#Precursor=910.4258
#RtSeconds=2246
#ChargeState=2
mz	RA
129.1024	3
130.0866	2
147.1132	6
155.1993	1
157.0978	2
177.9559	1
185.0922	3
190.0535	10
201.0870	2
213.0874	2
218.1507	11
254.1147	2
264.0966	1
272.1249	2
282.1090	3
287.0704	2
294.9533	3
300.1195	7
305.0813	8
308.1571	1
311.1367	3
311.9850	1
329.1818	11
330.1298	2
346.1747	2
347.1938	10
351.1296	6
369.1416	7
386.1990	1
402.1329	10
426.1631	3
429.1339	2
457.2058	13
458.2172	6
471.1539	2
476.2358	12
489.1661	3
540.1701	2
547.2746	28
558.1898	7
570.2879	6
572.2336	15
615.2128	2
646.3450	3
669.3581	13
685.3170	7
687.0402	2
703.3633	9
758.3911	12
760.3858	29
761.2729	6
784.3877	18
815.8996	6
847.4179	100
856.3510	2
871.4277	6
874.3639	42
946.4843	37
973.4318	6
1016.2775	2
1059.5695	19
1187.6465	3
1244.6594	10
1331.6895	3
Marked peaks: 129.1024: y1-H2O, 130.0866: y1-NH3, 147.1132: y1, 157.0978: internal-GV, 185.0922: internal-PS, 190.0535: b1, 201.0870: internal-AE, 213.0874: internal-DP, 218.1507: y2, 254.1147: internal-PSS-H2O, 272.1249: internal-PSS, 282.1090: internal-DPS-H2O, 287.0704: b2-H2O, 300.1195: internal-DPS, 305.0813: b2, 329.1818: y3-H2O, 330.1298: internal-AEE, 347.1938: y3, 402.1329: b3, 457.2058: internal-PSSGQ, 471.1539: b4-H2O, 476.2358: y4, 489.1661: b4, 547.2746: y5, 558.1898: b5-H2O, 570.2879: internal-PSSGQL, 615.2128: b6-H2O, 646.3450: y6, 703.3633: y7, 758.3911: y16 2+, 760.3858: y8, 761.2729: b7, 815.8996: y17 2+, 847.4179: y9, 856.3510: b8-H2O, 874.3639: b8, 946.4843: y10, 973.4318: b9, 1059.5695: y11, 1244.6594: y13, 1331.6895: y14
First choice: (ac)-M(ox)DPSSGQLVSGGVAEEAK [secure, 99%]
Modifications: acetylation on the N-terminus and oxidation on M1
Monoisotopic mass: 1818.8306 Da
Precursor error: +3.6 ppm
Share of listed intensity explained: 81%
Bonds covered: 16 of 17
Protein: 2-iminobutanoate/2-iminopropanoate deaminase (RIDA, P52758)
Neutral mass: 1818.837 Da

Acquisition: Species sampled: Homo sapiens. Precursors were fragmented using HCD.